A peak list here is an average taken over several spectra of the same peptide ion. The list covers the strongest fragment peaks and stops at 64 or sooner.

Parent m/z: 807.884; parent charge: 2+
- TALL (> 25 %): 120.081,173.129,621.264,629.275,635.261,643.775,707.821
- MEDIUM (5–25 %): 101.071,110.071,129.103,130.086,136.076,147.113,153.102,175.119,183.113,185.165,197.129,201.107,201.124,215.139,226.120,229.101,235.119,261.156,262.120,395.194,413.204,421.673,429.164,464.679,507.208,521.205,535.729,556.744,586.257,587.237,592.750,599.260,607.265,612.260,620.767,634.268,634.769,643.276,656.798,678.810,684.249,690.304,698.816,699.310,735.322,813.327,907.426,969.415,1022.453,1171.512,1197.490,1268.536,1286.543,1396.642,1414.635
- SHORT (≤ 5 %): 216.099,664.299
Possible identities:
1. TVPMFNEALAELNK and a potassium ion in place of a proton (+37.956 Da), position not fixed by the fragments (strong)
Protein: Small ribosomal subunit protein uS2 (rpsB, P0A7V0)
Identified fragments: {"173.13": "a2", "707.82": "y12++", "120.08": "imm. F", "129.10": "y1-H2O", "699.31": "y12-NH3++", "1414.64": "y12", "147.11": "y1", "201.12": "b2", "698.82": "y12-H2O++", "261.16": "y2", "130.09": "y1-NH3", "907.43": "y8-H2O", "1396.64": "y12-H2O", "183.11": "b2-H2O", "1022.45": "y9-NH3"}

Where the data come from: The sample comes from Escherichia coli. The technique used to fragment the peptides was HCD.